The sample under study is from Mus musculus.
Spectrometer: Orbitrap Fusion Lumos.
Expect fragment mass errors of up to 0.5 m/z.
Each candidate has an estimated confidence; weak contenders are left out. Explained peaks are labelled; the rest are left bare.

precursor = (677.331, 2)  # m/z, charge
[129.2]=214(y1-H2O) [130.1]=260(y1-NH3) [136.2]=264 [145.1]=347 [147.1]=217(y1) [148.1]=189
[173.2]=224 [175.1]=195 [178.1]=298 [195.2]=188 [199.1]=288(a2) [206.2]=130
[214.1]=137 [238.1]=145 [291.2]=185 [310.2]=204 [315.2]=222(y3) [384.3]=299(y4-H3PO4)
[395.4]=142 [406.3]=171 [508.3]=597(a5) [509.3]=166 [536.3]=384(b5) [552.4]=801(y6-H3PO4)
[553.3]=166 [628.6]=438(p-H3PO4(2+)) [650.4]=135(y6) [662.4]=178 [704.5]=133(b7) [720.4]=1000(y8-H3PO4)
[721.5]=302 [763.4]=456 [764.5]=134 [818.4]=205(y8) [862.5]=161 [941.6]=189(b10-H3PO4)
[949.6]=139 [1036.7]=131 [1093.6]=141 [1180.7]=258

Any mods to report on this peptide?
Yes. The peptide carries the following: phosphorylation on S10.

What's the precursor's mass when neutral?
Evaluating 2 × (m/z − 1.00728) gives 1352.647 Da.

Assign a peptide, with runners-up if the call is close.
- LLDGHPAPAS[Phospho]PAK [99%]

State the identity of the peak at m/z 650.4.
The annotation at m/z 650.4 is y6, which stands for the last 6 residues (PASPAK), charge 1+.

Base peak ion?
m/z 720.4 is labelled y8-H3PO4, which refers to the last 8 residues (PAPASPAK), charge 1+ after loss of phosphoric acid.

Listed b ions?
b5 and b7.

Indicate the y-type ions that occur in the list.
y1, y3, y6 and y8.